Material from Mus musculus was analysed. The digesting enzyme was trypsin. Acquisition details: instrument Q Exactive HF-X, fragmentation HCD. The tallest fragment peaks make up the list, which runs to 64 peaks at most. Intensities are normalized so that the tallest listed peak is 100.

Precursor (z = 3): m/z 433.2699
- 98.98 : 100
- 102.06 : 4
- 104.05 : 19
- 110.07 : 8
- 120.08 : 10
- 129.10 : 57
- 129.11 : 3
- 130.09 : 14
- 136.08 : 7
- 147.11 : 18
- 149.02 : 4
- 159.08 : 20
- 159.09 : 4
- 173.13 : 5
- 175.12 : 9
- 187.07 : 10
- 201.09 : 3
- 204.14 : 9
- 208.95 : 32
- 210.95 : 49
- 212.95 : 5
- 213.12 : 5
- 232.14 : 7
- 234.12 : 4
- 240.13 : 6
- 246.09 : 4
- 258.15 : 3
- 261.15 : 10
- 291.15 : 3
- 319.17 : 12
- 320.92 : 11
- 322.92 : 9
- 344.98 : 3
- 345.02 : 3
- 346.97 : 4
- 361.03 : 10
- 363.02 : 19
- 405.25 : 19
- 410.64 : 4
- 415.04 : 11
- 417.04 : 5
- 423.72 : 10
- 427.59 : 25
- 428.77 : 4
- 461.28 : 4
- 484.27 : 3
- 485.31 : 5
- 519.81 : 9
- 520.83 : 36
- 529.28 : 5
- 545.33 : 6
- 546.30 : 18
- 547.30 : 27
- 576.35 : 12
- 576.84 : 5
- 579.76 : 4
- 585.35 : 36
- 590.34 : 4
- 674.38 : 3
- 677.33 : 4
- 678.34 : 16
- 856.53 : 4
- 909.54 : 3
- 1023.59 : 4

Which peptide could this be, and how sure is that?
{"KEAIIRINVGGK": "99%"}

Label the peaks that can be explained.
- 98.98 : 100 none
- 102.06 : 4 imm. E
- 104.05 : 19 none
- 110.07 : 8 none
- 120.08 : 10 none
- 129.10 : 57 y1-H2O
- 129.11 : 3 imm. R
- 130.09 : 14 y1-NH3
- 136.08 : 7 none
- 147.11 : 18 y1
- 149.02 : 4 none
- 159.08 : 20 none
- 159.09 : 4 none
- 173.13 : 5 none
- 175.12 : 9 none
- 187.07 : 10 none
- 201.09 : 3 none
- 204.14 : 9 y2
- 208.95 : 32 none
- 210.95 : 49 none
- 212.95 : 5 none
- 213.12 : 5 b4-NH3++
- 232.14 : 7 none
- 234.12 : 4 none
- 240.13 : 6 b2-H2O
- 246.09 : 4 none
- 258.15 : 3 b2
- 261.15 : 10 y3
- 291.15 : 3 none
- 319.17 : 12 none
- 320.92 : 11 none
- 322.92 : 9 none
- 344.98 : 3 none
- 345.02 : 3 none
- 346.97 : 4 none
- 361.03 : 10 none
- 363.02 : 19 none
- 405.25 : 19 none
- 410.64 : 4 none
- 415.04 : 11 none
- 417.04 : 5 none
- 423.72 : 10 none
- 427.59 : 25 prec-NH3+++
- 428.77 : 4 y8++
- 461.28 : 4 b8-NH3++
- 484.27 : 3 none
- 485.31 : 5 y9++
- 519.81 : 9 none
- 520.83 : 36 y10++
- 529.28 : 5 none
- 545.33 : 6 none
- 546.30 : 18 none
- 547.30 : 27 none
- 576.35 : 12 b11++
- 576.84 : 5 y11-NH3++
- 579.76 : 4 none
- 585.35 : 36 y11++
- 590.34 : 4 none
- 674.38 : 3 none
- 677.33 : 4 none
- 678.34 : 16 none
- 856.53 : 4 y8
- 909.54 : 3 none
- 1023.59 : 4 none

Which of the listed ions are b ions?
b2 and b11.

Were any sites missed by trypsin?
It contains 2, located after K1 and R6.

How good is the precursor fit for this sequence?
The calculated m/z is 433.2699, so the error is +0.1 ppm.